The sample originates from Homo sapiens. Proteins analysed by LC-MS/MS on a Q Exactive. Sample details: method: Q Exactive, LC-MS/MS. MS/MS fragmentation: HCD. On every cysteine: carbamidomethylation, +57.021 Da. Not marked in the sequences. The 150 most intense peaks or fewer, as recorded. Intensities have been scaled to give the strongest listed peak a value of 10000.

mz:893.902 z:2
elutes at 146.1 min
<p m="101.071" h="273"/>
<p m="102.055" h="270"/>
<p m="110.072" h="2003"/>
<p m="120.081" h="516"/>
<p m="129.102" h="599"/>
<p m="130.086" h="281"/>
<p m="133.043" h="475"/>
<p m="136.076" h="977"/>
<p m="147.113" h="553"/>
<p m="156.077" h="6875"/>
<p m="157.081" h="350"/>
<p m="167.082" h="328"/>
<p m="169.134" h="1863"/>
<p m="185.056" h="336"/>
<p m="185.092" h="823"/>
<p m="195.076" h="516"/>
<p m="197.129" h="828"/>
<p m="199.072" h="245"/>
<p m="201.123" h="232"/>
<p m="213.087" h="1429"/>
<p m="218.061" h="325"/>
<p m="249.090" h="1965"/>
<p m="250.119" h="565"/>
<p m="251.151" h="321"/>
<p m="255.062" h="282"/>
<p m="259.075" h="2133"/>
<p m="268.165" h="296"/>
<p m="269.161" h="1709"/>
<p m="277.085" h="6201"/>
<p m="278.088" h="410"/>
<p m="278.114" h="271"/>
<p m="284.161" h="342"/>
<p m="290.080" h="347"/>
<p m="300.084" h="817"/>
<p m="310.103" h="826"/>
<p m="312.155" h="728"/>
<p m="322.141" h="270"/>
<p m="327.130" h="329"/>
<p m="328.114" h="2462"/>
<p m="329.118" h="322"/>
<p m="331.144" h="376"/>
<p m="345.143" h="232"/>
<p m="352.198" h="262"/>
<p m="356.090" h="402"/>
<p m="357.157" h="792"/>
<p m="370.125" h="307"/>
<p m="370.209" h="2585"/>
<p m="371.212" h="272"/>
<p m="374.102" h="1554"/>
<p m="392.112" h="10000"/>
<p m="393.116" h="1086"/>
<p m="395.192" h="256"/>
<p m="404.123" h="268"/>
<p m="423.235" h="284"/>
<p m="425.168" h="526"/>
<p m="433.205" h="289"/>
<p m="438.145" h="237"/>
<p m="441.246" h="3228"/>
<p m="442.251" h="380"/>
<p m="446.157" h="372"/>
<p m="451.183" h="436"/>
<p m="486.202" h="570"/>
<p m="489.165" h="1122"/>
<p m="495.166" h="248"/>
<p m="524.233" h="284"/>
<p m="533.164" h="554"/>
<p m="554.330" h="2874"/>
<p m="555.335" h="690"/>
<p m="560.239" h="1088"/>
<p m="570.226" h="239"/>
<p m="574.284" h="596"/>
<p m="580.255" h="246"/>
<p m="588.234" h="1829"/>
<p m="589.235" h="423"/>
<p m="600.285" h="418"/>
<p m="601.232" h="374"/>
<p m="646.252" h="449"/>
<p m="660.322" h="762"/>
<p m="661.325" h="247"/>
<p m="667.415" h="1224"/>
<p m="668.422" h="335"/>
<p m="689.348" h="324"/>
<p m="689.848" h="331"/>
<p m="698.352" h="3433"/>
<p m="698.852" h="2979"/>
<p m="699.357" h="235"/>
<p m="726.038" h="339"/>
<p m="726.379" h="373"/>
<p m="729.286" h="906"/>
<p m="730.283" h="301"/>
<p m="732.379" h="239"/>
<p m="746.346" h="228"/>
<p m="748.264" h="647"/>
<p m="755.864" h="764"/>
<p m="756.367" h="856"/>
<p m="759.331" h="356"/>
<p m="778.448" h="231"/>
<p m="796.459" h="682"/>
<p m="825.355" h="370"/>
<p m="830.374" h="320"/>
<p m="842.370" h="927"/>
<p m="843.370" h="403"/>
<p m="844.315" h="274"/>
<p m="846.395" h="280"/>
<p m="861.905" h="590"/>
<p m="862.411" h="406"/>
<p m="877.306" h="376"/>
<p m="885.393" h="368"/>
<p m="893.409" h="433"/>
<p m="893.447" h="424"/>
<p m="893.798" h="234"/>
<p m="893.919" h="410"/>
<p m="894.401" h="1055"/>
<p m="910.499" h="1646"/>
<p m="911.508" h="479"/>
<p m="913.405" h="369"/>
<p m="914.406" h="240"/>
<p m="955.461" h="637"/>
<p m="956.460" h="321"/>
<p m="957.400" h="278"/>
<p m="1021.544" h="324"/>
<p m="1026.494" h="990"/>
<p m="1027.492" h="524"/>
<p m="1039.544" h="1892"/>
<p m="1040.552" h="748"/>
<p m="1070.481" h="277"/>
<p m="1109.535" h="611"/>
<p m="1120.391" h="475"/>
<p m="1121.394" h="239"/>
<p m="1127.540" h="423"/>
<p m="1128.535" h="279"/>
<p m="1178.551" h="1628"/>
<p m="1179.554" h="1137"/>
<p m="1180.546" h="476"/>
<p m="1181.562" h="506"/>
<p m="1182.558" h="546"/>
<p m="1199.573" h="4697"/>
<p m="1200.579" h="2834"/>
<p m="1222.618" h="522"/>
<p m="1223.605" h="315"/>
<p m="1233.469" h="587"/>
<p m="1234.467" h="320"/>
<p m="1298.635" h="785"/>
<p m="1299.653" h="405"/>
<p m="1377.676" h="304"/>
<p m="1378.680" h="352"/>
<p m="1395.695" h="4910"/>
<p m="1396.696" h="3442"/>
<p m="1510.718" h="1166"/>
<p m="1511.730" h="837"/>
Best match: M[+15.9949]EDPVCENEILATLH 99%
Modified residues: oxidation on M1
Calculated monoisotopic mass: 1785.7913 Da
From protein: Glycine dehydrogenase (decarboxylating), mitochondrial (GLDC, P23378)
Protein's organism: Homo sapiens
Neutral mass: 1785.789 Da
Order not shown by the fragments: M1-E2
Peak labels: 392.112 b3, 156.077 y1, 277.085 b2, 1395.695 y12, 1199.573 y10, 1396.696 y12 isotope, 698.352 y12^2+, 441.246 y4, 698.852 y12^2+ isotope, 554.330 y5, 1200.579 y10 isotope, 370.209 y3, 328.114 b3-CH4SO, 259.075 b2-H2O, 110.072 imm(H), 249.090 a2, 1039.544 y9, 169.134 int(PV-CO), 588.234 b5, 269.161 y2, 910.499 y8, 374.102 b3-H2O, 213.087 b2-CH4SO, 667.415 y6, 1510.718 y13, 489.165 b4, 560.239 a5, 393.116 b3 isotope, 729.286 int(PVCENE), 756.367 y13^2+ isotope, 1511.730 y13 isotope, 197.129 int(PV), 357.157 int(PVC), 1298.635 y11, 755.864 y13^2+, 1040.552 y9 isotope, 312.155 int(DPV), 555.335 y5 isotope, 796.459 y7, 748.264 b6, 861.905 prec-CH4SO^2+, 1233.469 b10, 486.202 int(PVCE), 533.164 int(CENE), 1182.558 y10-H2O isotope, 425.168 b4-CH4SO, 1181.562 y10-H2O, 911.508 y8 isotope, 133.043 imm(C(cam)), 1120.391 b9, 589.235 b5 isotope, 600.285 y10^2+, 278.088 b2 isotope, 862.411 prec-CH4SO^2+ isotope, 442.251 y4 isotope, 877.306 b7, 885.393 prec-NH3^2+, 1378.680 y12-NH3, 157.081 y1 isotope, 290.080 int(CE), 668.422 y6 isotope, 689.848 y12-H2O^2+ isotope, 689.348 y12-H2O^2+, 329.118 b3-CH4SO isotope, 251.151 y2-H2O, 1234.467 b10 isotope, 1377.676 y12-H2O, 423.235 y4-H2O, 524.233 b5-CH4SO, 371.212 y3 isotope, 102.055 imm(E), 404.123 int(CEN), 352.198 y3-H2O, 570.226 b5-H2O, 1121.394 b9 isotope, 699.357 y12^2+ 2nd isotope, 778.448 y7-H2O